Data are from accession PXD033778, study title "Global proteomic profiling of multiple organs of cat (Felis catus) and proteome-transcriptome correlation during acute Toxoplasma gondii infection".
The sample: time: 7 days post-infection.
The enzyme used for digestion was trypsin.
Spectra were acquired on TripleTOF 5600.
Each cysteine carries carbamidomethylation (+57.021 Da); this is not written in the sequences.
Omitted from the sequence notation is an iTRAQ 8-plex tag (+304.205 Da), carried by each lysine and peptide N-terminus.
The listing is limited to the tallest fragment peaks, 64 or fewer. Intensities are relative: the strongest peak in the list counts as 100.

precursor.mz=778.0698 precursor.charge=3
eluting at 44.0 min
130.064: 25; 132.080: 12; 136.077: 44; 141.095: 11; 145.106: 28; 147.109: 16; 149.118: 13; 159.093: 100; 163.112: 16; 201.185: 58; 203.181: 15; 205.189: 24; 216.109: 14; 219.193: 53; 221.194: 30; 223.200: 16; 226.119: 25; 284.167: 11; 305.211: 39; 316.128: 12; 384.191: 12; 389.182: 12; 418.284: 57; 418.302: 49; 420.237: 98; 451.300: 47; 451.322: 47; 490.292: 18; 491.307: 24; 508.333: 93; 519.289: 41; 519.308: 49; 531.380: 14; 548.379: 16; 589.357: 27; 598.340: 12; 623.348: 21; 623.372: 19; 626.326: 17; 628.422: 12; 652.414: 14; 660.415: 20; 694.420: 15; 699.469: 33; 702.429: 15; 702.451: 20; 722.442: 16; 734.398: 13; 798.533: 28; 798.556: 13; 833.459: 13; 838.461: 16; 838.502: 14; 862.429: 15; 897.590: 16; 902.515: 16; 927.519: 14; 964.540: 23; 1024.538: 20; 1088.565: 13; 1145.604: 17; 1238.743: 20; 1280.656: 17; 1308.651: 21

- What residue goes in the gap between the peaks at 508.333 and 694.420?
  Observed difference: 186.087. Matching residue: tryptophan (W). Residue mass: 186.079.

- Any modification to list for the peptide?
  No, none to report.

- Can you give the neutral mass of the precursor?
  In daltons, 2331.188, from (m/z − 1.00728) × 3.

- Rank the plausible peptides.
  1. DVPQTGWGYWGSWGK, confident

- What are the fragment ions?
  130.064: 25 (?); 132.080: 12 (?); 136.077: 44 (imm Y); 141.095: 11 (?); 145.106: 28 (?); 147.109: 16 (?); 149.118: 13 (?); 159.093: 100 (imm W); 163.112: 16 (?); 201.185: 58 (?); 203.181: 15 (?); 205.189: 24 (?); 216.109: 14 (?); 219.193: 53 (?); 221.194: 30 (?); 223.200: 16 (?); 226.119: 25 (?); 284.167: 11 (?); 305.211: 39 (intact tag); 316.128: 12 (?); 384.191: 12 (?); 389.182: 12 (?); 418.284: 57 (?); 418.302: 49 (?); 420.237: 98 (b1); 451.300: 47 (?); 451.322: 47 (y1); 490.292: 18 (?); 491.307: 24 (a2); 508.333: 93 (y2); 519.289: 41 (?); 519.308: 49 (b2); 531.380: 14 (?); 548.379: 16 (?); 589.357: 27 (?); 598.340: 12 (b3-H2O); 623.348: 21 (?); 623.372: 19 (?); 626.326: 17 (?); 628.422: 12 (?); 652.414: 14 (?); 660.415: 20 (?); 694.420: 15 (y3); 699.469: 33 (?); 702.429: 15 (?); 702.451: 20 (?); 722.442: 16 (?); 734.398: 13 (?); 798.533: 28 (?); 798.556: 13 (?); 833.459: 13 (?); 838.461: 16 (y5); 838.502: 14 (?); 862.429: 15 (?); 897.590: 16 (?); 902.515: 16 (?); 927.519: 14 (?); 964.540: 23 (?); 1024.538: 20 (y6); 1088.565: 13 (b7); 1145.604: 17 (b8); 1238.743: 20 (?); 1280.656: 17 (a9); 1308.651: 21 (b9)

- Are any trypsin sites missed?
  It has none.

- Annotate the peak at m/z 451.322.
  m/z 451.322 is y1: the last residue (K), charge 1+.

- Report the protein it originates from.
  Family with sequence similarity 114 member A2 (FAM114A2, A0ABI7X1I5), residues 151 to 165.

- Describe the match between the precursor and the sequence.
  Since the calculated m/z is 778.0705, the error works out to -0.9 ppm.